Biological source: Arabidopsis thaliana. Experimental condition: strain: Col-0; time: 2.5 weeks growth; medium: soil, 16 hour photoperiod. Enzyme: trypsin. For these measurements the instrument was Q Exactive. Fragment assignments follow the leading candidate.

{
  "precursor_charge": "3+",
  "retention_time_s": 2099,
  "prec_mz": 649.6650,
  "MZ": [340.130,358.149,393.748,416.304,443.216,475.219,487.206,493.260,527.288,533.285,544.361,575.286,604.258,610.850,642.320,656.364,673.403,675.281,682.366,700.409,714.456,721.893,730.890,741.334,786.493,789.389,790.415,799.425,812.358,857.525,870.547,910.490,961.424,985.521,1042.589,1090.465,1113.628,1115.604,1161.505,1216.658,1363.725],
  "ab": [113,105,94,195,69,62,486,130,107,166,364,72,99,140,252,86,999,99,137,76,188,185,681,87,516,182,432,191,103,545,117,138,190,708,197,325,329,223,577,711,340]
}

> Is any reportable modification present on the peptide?
The answer is no.

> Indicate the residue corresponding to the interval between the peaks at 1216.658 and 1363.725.
It works out to 147.067, which fits phenylalanine (F) (residue mass 147.068).

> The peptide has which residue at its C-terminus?
The residue is arginine (R).

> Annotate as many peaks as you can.
416.304 [y3 +IKR], 544.361 [y4 +Q], 673.403 [y5 +E], 786.493 [y6 +I], 393.748 [y6²⁺], 857.525 [y7 +A], 1115.604 [y9 +EE], 1216.658 [y10 +T], 1363.725 [y11 +F], 682.366 [y11²⁺], 730.890 [y12²⁺ +P], 799.425 [y13²⁺ +H], 533.285 [y13³⁺], 487.206 [b3 +YWH], 961.424 [b7], 1090.465 [b8 +E], 1161.505 [b9 +A], 721.893 [y12-H2O²⁺], 790.415 [y13-H2O²⁺], 443.216 [internal EEAI], 475.219 [internal PFTE]

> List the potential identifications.
YWHPFTEEAIEQIKR - secure, 99%